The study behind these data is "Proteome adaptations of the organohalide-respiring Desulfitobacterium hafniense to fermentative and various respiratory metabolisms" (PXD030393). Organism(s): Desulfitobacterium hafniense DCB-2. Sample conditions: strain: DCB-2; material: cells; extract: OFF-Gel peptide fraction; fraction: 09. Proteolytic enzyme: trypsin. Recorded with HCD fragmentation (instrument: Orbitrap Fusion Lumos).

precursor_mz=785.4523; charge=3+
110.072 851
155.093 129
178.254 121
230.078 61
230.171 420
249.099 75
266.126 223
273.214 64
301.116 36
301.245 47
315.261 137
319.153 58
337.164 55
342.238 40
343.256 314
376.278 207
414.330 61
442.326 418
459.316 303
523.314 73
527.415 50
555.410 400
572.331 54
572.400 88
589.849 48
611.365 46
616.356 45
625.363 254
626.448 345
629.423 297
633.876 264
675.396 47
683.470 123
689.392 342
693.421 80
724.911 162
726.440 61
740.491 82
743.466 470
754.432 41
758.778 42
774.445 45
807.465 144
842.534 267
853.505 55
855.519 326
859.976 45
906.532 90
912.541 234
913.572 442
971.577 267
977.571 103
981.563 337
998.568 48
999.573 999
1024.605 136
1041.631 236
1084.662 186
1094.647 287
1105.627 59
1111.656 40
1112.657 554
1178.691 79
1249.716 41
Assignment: [TMT6plex]-LVIAGGDGSIHQAVNGLM[Oxidation]K[TMT6plex] (almost certain, 99%)
Modified residues: a TMT 6/10/11-plex tag on the N-terminus, oxidation on M18 and a TMT 6/10/11-plex tag on K19 | Chemical formula: C97[13C]8H178N26[15N]2O30S | Calculated mass: 2353.3193 Da | Mass error: +6.7 ppm | Cleavages seen: 18 of 18 | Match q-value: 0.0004 | Taxon: Desulfitobacterium hafniense
Explained peaks: 376.278 -> y1 +K[TMT6plex], 523.314 -> y2 +M[Oxidation], 693.421 -> y4 +GL, 807.465 -> y5 +N, 906.532 -> y6 +V, 977.571 -> y7 +A, 1105.627 -> y8 +Q, 343.256 -> b1 +[TMT6plex]-L, 442.326 -> b2 +V, 555.410 -> b3 +I, 626.448 -> b4 +A, 683.470 -> b5 +G, 740.491 -> b6 +G, 855.519 -> b7 +D, 912.541 -> b8 +G, 999.573 -> b9 +S, 1112.657 -> b10 +I, 1249.716 -> b11 +H, 625.363 -> b11++, 689.392 -> b12++ +Q, 724.911 -> b13++ +A, 774.445 -> b14++ +V, 859.976 -> b16++ +NG, 459.316 -> y2-CH4SO, 572.400 -> y3-CH4SO, 629.423 -> y4-CH4SO, 743.466 -> y5-CH4SO, 842.534 -> y6-CH4SO, 913.572 -> y7-CH4SO, 1041.631 -> y8-CH4SO, 1178.691 -> y9-CH4SO, 981.563 -> b9-H2O, 1094.647 -> b10-H2O, 616.356 -> b11-H2O++, 315.261 -> a1, 414.330 -> a2, 527.415 -> a3, 971.577 -> a9, 1084.662 -> a10, 230.078 -> internal GGD, 266.126 -> internal HQ, 301.116 -> internal AGGD, 337.164 -> internal HQA, 110.072 -> imm. H, 230.171 -> intact tag